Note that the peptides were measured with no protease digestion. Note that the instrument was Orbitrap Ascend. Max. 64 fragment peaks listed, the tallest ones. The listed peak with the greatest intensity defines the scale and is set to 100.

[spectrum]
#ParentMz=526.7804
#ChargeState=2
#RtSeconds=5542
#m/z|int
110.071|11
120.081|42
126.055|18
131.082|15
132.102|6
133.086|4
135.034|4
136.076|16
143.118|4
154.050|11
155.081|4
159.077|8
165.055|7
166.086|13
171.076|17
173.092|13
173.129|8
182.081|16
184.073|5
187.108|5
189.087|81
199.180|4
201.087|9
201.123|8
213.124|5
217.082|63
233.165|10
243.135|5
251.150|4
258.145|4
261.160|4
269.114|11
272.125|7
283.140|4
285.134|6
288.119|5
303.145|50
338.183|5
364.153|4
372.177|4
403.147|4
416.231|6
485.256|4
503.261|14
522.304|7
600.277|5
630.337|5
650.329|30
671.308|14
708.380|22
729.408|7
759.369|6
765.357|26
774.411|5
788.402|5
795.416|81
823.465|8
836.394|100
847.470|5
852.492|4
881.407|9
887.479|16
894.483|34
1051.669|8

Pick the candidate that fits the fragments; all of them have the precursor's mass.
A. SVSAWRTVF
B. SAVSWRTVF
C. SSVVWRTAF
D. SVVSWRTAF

It's B: SAVSWRTVF.

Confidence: 99%
Peak assignments: y6 at 795.416, imm F at 120.081, y7 at 894.483, y5 at 708.380, b8 at 887.479, a2 at 131.082, y1 at 166.086, b2 at 159.077, y4 at 522.304, b7 at 788.402, b3 at 258.145
Looks chimeric with: SEADFSIHF/2 at m/z 526.74, with b2 at 217.082, b3 at 288.119, y2 at 303.145, b4 at 403.147, y3 at 416.231, y4 at 503.261, y5 at 650.329, y6 at 765.357, y7 at 836.394